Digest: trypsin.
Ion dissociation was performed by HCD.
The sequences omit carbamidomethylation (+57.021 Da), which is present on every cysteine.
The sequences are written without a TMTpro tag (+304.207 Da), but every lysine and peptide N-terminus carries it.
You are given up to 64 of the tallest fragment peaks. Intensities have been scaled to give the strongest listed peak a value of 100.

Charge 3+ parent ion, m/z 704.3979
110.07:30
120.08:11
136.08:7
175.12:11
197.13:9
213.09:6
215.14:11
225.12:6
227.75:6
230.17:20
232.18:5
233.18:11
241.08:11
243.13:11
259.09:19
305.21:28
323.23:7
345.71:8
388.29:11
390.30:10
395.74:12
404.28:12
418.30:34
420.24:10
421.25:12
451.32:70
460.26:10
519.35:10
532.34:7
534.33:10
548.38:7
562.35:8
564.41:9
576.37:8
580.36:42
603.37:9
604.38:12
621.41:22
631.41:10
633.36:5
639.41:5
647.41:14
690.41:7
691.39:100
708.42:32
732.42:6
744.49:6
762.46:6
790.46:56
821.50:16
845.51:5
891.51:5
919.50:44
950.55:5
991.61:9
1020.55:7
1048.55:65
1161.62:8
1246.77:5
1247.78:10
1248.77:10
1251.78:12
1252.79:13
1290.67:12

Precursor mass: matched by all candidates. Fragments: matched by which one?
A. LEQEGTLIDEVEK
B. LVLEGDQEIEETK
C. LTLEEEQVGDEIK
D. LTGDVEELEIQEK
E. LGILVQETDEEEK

It is D, LTGDVEELEIQEK.

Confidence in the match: very strong, 99%
Peak assignments:
215.14	EL-CO internal
225.12	EL-H2O internal
241.08	EE-H2O internal
243.13	EL internal
259.09	EE internal
305.21	whole tag
345.71	y3-H2O++
390.30	a1
418.30	b1
451.32	y1
519.35	b2
562.35	y2-H2O
576.37	b3
580.36	y2
690.41	y3-H2O
691.39	b4
708.42	y3
762.46	a5
790.46	b5
821.50	y4
891.51	a6
919.50	b6
950.55	y5
1020.55	a7
1048.55	b7
1161.62	b8
1290.67	b9